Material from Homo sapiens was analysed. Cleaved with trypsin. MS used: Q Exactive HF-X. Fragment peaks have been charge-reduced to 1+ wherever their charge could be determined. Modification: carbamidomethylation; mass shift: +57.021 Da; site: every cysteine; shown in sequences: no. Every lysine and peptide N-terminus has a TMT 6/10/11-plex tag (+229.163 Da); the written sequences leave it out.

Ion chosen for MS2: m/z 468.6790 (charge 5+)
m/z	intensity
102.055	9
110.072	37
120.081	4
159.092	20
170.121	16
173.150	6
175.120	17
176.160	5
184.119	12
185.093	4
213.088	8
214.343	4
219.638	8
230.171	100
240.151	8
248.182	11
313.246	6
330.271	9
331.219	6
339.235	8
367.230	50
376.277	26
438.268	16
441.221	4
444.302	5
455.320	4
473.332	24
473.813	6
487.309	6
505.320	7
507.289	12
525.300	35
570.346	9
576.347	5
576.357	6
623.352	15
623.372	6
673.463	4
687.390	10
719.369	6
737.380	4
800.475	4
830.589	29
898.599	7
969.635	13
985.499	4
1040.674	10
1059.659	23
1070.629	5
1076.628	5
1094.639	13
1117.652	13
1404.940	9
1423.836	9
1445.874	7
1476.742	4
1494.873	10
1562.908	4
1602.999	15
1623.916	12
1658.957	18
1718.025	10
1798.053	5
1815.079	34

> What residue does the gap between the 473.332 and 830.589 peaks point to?
The two peaks differ by 357.257; this matches lysine (K) with a TMT 6/10/11-plex tag, residue mass 357.258.

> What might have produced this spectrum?
HASPDKWNDKPK (prob. 0.99)

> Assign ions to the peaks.
110.07 = imm. H | 159.09 = imm. W | 184.12 = b1^2+ | 185.09 = int. SP | 213.09 = int. PD | 219.64 = b2^2+ | 230.17 = tag ion | 339.24 = a1 | 367.23 = b1 | 376.28 = y1 | 438.27 = b2 | 455.32 = y2-H2O | 473.33 = y2 | 507.29 = b3-H2O | 525.30 = b3 | 570.35 = int. PDK | 623.37 = y6^2+ | 719.37 = b5-H2O | 737.38 = b5 | 830.59 = y3 | 985.50 = int. PDKWND | 1059.66 = y5 | 1076.63 = b6-H2O | 1094.64 = b6 | 1603.00 = y7 | 1718.03 = y8 | 1798.05 = y9-NH3 | 1815.08 = y9

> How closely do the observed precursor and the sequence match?
Expected m/z 468.6787; deviation +0.7 ppm.

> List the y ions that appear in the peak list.
y1, y2, y3, y5, y6, y7, y8 and y9.

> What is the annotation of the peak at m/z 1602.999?
At m/z 1602.999: y7, corresponding to the last 7 residues (KWNDKPK), charge 1+.

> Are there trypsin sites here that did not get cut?
missed=1; after K6.